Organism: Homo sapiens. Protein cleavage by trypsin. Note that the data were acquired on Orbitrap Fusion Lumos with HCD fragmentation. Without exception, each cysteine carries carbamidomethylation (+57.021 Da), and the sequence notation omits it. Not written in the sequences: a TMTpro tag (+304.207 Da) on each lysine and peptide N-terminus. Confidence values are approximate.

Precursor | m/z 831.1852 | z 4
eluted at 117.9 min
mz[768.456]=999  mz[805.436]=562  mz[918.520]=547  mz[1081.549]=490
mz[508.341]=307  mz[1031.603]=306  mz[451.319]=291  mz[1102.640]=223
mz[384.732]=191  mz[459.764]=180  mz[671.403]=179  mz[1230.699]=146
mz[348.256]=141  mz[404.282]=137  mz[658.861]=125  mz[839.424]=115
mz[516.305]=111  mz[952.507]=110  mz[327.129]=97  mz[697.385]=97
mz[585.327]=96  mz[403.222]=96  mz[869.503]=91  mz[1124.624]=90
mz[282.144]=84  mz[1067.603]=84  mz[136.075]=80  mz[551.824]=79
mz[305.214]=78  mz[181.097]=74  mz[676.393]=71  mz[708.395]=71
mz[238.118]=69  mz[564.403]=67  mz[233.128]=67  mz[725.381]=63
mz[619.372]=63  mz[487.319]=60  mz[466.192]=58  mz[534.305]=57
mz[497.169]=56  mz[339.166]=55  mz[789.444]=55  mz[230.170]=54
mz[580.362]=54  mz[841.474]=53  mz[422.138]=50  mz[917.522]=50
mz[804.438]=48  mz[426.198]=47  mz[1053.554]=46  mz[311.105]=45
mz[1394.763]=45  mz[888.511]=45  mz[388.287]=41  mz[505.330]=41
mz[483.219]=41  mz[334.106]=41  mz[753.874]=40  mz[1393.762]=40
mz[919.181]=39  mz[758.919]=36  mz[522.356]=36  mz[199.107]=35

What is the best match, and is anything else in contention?
VTNGELLAQYM(ox)ADAASELGPTTPYGK (prob. 0.99)

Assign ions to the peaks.
768.456	y_4
805.436	b_5
918.520	b_6
508.341	y_2
1031.603	b_7
451.319	y_1
1102.640	b_8
384.732	y_4^2
671.403	y_3
1230.699	b_9
404.282	b_1
869.503	y_5
1124.624	y_8
1067.603	y_7
136.075	imm. Y
305.214	intact tag
181.097	internal PT-H2O
676.393	b_4
619.372	b_3
487.319	b_2-H2O
534.305	y_7^2
497.169	internal YM(ox)AD
311.105	internal YM(ox)
1394.763	b_10 isotope
505.330	b_2
334.106	internal M(ox)AD
1393.762	b_10
199.107	internal PT

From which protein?
Endophilin-B2 (SH3GLB2, Q9NR46), residues 88 to 113.

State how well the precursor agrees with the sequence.
The deviation from the calculated m/z of 831.1847 is +0.6 ppm.

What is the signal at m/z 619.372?
m/z 619.372 is assigned as b_3, that is, the first 3 residues (VTN), charge 1+.

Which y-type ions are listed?
y1, y2, y3, y4, y5, y7 and y8.